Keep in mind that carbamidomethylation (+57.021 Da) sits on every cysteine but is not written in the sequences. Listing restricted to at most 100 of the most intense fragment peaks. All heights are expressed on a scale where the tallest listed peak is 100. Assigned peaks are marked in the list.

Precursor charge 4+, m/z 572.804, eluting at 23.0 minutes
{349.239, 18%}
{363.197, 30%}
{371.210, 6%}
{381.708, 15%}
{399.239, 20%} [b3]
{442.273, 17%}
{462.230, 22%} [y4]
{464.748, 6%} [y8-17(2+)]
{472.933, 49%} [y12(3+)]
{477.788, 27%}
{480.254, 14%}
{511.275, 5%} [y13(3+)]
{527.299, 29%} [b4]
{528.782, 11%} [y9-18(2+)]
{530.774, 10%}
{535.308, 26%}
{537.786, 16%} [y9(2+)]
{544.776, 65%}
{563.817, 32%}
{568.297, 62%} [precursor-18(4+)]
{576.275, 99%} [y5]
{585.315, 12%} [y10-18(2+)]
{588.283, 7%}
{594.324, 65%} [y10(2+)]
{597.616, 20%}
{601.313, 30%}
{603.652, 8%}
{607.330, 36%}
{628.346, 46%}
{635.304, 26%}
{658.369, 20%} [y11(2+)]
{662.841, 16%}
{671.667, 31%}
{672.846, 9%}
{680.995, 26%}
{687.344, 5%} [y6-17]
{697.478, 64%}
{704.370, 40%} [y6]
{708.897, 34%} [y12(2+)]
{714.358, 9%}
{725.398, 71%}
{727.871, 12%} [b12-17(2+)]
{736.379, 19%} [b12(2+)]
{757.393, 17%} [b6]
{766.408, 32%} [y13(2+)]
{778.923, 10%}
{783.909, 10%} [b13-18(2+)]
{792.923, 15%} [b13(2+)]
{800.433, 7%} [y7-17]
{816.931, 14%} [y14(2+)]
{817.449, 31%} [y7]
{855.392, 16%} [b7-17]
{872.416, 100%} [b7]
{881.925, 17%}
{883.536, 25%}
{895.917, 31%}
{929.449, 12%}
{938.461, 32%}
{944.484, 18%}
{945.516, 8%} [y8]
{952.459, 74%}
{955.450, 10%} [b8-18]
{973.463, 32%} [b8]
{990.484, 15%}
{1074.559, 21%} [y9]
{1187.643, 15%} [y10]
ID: RLEQETDTKIEQLKNEASR
Confidence: 0.99
Mods: none
Observed mass: 2287.187 Da

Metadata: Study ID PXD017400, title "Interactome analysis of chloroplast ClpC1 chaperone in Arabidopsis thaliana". Biological source: Arabidopsis thaliana. Sample details: material: rosette leaf, StrepTactin affinity eluate. The proteins were cleaved with trypsin. Note that the instrument was Q Exactive.